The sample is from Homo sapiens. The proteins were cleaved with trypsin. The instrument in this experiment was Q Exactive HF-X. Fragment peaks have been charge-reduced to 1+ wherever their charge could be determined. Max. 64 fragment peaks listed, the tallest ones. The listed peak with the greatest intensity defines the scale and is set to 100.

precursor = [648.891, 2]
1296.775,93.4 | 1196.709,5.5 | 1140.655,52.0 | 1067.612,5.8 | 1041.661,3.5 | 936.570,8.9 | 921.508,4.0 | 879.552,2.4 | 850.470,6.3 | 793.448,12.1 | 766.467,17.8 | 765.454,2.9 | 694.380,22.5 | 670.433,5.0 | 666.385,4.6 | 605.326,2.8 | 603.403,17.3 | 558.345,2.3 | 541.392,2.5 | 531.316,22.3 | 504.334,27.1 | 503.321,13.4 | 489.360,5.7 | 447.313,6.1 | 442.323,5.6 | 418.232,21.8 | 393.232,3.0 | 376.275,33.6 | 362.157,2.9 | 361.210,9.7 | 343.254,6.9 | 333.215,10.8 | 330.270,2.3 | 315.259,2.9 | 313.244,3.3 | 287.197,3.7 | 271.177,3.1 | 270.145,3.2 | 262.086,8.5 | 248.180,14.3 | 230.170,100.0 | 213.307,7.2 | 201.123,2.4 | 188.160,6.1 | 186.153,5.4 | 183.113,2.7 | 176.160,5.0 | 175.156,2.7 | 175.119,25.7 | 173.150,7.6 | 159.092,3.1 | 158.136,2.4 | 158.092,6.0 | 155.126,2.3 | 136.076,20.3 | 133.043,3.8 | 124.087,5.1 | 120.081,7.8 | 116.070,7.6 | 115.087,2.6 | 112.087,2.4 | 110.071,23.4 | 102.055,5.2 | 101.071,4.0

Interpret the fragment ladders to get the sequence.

Converting the precursor at m/z 648.891 (2+) to neutral mass gives 1295.767 Da.

Series: y; read from: C-terminus; start: water plus a proton (19.018):
y1 376.275: +357.257 = K(+229.16)
y2 447.313: +71.038 = A
y3 504.334: +57.021 = G
y4 603.403: +99.069 = V
y5 766.467: +163.064 = Y
y6 879.552: +113.085 = L/I
y7 936.570: +57.018 = G
Delta mass, final y ion to intact peptide (MH+): 360.20 = M with the terminal +229.16

Start at 1.007 (a proton) and follow the b series from the N-terminus:
b1 361.210: +360.203 = M with the terminal +229.16
b2 418.232: +57.022 = G
b3 531.316: +113.084 = L/I
b4 694.380: +163.064 = Y
b5 793.448: +99.068 = V
b6 850.470: +57.022 = G
b7 921.508: +71.038 = A
Delta mass, final b ion to full peptide (MH+ minus water): 357.26 = K(+229.16)

Matched to (+229.16)-MGIYVGAK(+229.16), 1295.768 Da calc. Caveat: nothing in these steps tells L from I.

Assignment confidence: secure
Peak annotations: 230.170 is cleaved tag; 1296.775 is precursor; 376.275 is y1; 504.334 is y3; 694.380 is b4; 531.316 is b3; 418.232 is b2; 136.076 is imm. Y; 766.467 is y5; 603.403 is y4; 503.321 is a3; 793.448 is b5; 333.215 is a1; 361.210 is b1; 936.570 is y7; 850.470 is b6; 447.313 is y2; 666.385 is a4; 921.508 is b7; 765.454 is a5; 879.552 is y6